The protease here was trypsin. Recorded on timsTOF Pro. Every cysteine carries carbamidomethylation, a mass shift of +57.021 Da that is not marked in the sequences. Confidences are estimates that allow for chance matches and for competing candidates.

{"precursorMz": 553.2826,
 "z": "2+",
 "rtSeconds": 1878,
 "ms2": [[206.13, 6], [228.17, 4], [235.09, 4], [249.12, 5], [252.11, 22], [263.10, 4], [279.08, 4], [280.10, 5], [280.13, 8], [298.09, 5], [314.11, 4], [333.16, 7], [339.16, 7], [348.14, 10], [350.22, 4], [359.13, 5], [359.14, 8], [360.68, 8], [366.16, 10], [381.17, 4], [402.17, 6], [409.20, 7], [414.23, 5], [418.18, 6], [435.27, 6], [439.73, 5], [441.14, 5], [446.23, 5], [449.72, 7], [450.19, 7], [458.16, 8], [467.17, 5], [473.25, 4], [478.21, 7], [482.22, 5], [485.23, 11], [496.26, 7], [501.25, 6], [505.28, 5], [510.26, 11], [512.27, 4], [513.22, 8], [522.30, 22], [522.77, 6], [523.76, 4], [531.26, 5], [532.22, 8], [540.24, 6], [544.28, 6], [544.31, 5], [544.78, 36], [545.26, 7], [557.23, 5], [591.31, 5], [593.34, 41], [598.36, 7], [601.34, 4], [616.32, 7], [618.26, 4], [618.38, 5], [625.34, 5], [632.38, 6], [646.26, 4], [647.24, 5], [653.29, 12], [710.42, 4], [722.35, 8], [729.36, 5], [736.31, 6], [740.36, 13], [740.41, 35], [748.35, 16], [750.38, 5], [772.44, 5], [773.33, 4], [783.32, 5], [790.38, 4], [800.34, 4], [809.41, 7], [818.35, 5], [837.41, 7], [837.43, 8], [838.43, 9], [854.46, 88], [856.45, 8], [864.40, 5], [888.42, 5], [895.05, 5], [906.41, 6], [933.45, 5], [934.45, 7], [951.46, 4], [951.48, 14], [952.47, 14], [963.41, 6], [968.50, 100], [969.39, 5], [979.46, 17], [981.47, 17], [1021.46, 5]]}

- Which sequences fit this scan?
  HNNFASFIR, 0.99

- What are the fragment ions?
  b2-17 = 235.09 | b2 = 252.11 | internal NFA = 333.16 | b3-18 = 348.14 | b3 = 366.16 | y3 = 435.27 | a4 = 485.23 | y4-17 = 505.28 | b4 = 513.22 | y4 = 522.30 | p-18^2+ = 544.28 | p-17^2+ = 544.78 | y5 = 593.34 | b6-18 = 653.29 | y6 = 740.41 | b7-18 = 800.34 | b7 = 818.35 | y7-17 = 837.43 | y7 = 854.46 | y8-17 = 951.48 | y8 = 968.50

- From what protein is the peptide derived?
  HSF-type DNA-binding domain-containing protein (XAT740_LOCUS28137, A0A815CRS3, Adineta ricciae), residues 263 to 271 (other genes whose proteins hold it: 14).

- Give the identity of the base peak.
  m/z 968.50, ion y8, the last 8 residues (NNFASFIR), charge 1+.

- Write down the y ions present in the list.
  y3, y4, y5, y6, y7 and y8.

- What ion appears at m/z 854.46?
  The identity of the m/z 854.46 peak is y7: the last 7 residues (NFASFIR), charge 1+.